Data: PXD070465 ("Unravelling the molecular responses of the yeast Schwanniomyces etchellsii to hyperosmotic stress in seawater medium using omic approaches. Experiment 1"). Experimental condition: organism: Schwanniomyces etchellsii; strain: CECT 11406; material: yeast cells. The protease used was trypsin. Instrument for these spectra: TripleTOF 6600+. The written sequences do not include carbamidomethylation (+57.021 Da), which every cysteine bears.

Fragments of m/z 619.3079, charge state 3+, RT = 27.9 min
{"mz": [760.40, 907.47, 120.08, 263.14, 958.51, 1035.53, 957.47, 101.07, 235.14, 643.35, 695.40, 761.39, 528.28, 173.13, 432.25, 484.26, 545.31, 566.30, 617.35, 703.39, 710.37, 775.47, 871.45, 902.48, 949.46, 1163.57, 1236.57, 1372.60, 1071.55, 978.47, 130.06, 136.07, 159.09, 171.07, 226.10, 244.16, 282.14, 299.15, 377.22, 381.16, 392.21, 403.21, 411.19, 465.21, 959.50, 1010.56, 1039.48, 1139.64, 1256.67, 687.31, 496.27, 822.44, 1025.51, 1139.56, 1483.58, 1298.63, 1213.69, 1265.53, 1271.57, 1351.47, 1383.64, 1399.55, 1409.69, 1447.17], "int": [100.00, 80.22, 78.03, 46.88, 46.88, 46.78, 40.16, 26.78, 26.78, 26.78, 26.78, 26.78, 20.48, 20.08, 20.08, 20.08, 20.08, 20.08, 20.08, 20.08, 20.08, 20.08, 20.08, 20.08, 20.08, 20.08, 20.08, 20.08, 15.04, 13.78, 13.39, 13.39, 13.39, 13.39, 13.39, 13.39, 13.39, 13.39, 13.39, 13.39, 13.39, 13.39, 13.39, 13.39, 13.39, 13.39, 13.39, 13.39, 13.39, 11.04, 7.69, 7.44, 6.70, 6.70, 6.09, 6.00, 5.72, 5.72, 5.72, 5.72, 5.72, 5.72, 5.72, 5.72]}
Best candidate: YVMADLQQFGGTPAVMK [99%]
Modifications: none | Theoretical neutral mass: 1854.9008 Da | Explained intensity: 42% | Bonds covered: 9 of 16 | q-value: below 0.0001 | Neutral mass: 1854.902 Da | Order not fixed by the main ion series: Y1-V2, M3-A4, D5-L6, G11-T12, P13-A14, V15-K17
Explained peaks:
  101.07 Q immonium
  120.08 F immonium
  235.14 a2
  263.14 b2
  377.22 y3
  465.21 b4
  528.28 y5-NH3
  545.31 y5
  703.39 y7
  760.40 y8
  907.47 y9
  949.46 b8
  1035.53 y10
  1163.57 y11